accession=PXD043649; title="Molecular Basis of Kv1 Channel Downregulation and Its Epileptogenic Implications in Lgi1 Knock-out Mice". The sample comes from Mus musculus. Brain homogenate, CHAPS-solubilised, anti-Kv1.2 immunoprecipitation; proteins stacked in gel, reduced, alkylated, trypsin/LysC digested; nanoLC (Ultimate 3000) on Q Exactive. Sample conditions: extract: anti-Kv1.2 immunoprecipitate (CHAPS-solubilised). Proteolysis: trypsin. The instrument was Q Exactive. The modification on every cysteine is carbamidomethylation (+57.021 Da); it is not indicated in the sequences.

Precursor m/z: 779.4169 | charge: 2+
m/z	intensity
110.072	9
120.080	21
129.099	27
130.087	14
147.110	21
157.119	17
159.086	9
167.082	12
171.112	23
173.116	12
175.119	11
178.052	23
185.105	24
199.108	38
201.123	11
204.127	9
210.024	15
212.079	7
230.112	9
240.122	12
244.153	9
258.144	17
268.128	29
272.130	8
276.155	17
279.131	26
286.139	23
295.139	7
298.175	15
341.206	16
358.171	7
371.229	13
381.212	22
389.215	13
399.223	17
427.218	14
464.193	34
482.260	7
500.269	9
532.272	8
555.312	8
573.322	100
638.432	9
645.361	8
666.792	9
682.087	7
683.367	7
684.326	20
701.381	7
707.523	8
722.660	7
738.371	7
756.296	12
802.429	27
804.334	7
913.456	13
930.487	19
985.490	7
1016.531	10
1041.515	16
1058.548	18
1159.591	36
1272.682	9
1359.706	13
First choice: TPSLTQQTQPSLEK
Confidence in the match: near certain, 99%
Elemental formula: C66H112N18O25 | Precursor error: +9.4 ppm | Backbone bonds with an ion: 10 of 13 | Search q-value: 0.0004 | Source protein: Serine/threonine-protein kinase WNK2 (Wnk2, Q3UH66) | Location: 1556-1569 | Species: Mus musculus | Observed mass: 1556.819 Da
Peak annotations: 130.087 is y1-NH3 | 147.110 is y1 | 171.112 is a2 | 199.108 is b2 | 201.123 is int SL | 230.112 is int TQ | 258.144 is a3 | 268.128 is b3-H2O | 276.155 is y2 | 286.139 is b3 | 298.175 is int PSL | 358.171 is int TQQ | 371.229 is y3-H2O | 381.212 is b4-H2O | 399.223 is b4 | 427.218 is int PSLE | 482.260 is b5-H2O | 500.269 is b5 | 555.312 is y5-H2O | 573.322 is y5 | 683.367 is y6-H2O | 701.381 is y6 | 738.371 is b7-H2O | 802.429 is y7 | 913.456 is y8-NH3 | 930.487 is y8 | 985.490 is b9 | 1041.515 is y9-NH3 | 1058.548 is y9 | 1159.591 is y10 | 1272.682 is y11 | 1359.706 is y12